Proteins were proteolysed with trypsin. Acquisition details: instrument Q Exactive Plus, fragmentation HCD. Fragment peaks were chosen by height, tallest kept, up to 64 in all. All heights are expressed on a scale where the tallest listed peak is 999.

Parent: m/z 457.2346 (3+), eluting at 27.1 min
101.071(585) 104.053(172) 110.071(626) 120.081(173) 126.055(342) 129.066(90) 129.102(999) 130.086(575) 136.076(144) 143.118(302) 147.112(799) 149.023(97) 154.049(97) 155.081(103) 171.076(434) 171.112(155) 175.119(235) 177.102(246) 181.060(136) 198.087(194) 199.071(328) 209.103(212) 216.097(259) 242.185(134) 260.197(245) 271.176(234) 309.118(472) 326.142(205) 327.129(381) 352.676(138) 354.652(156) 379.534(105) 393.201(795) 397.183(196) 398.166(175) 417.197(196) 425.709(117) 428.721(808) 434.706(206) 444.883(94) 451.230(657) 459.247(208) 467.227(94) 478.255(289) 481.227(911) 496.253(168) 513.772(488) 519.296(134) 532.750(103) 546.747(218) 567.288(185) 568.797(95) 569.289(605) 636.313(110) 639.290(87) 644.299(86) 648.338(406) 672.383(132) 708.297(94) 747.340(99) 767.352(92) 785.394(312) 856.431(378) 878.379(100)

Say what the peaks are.
y1: 147.112
y2: 260.197
y4: 519.296
y5: 648.338
y6: 785.394
y6^2+: 393.201
y7: 856.431
y7^2+: 428.721
y8^2+: 478.255
y9^2+: 513.772
b2: 216.097
y1-H2O: 129.102
y1-NH3: 130.086
y2-H2O: 242.185
y10-H2O^2+: 568.797
y10-NH3^2+: 569.289
b2-H2O: 198.087
b2-NH3: 199.071
b3-H2O: 326.142
b3-NH3: 327.129
b4-H2O: 397.183
b4-NH3: 398.166
b5-H2O: 496.253
b6-H2O: 567.288
b7-H2O^2+: 352.676
b8-H2O^2+: 417.197
b9-H2O^2+: 481.227
b10-H2O^2+: 546.747
a1: 101.071
p-H2O^3+: 451.230
internal-AV-CO: 143.118
internal-AV: 171.112
internal-AH: 209.103
imm. M: 104.053
imm. H: 110.071

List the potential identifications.
1) QSQAVAHEQMLK (confident, 99%)

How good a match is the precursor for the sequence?
The error is 0.0 ppm, given a calculated m/z of 457.2346.

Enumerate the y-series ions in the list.
y1, y2, y4, y5, y6, y7, y8 and y9.